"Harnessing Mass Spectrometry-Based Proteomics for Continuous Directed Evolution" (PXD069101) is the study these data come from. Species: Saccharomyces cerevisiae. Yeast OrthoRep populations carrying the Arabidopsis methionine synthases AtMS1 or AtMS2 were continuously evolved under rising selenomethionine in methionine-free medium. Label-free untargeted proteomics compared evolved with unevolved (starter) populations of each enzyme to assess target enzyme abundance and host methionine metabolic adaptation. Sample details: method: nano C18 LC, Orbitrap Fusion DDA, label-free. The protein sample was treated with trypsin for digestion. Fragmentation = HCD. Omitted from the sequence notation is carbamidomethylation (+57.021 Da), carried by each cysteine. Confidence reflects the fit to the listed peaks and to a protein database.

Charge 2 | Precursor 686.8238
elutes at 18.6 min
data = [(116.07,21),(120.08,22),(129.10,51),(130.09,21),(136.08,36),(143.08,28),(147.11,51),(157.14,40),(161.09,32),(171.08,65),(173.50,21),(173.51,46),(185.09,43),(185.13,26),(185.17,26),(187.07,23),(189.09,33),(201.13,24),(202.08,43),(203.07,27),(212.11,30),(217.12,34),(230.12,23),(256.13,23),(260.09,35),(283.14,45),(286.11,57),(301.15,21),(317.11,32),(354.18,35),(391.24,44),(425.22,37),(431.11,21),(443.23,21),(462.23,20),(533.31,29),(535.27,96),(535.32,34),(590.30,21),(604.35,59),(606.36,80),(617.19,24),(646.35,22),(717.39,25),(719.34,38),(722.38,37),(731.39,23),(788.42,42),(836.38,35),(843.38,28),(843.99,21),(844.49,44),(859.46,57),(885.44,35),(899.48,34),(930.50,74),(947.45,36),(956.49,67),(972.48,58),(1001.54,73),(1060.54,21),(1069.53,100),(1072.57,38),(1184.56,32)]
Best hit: STDPSYDAFLEK
How sure: almost certain, 99%
Other possibilities: n/a
Chemical formula: C61H89N13O23
Calculated mass: 1371.6194 Da
Precursor mass error: +9.9 ppm
Share of listed intensity explained: 31%
Backbone bonds with an ion: 6 of 11
Protein match: Cofilin (COF1, Q03048)
Position in protein: 45-56
Precursor neutral mass: 1371.633 Da
Residues whose order the peaks leave open: S1-T2, D7-E11
Matched peaks:
- y1, 147.11
- y6, 722.38
- y7, 885.44
- y7^2, 443.23
- y8, 972.48
- y9, 1069.53
- y9^2, 535.27
- y10, 1184.56
- b2, 189.09
- y1-H2O, 129.10
- y1-NH3, 130.09
- b2-H2O, 171.08
- b3-H2O, 286.11
- a2, 161.09
- immonium F, 120.08
- immonium Y, 136.08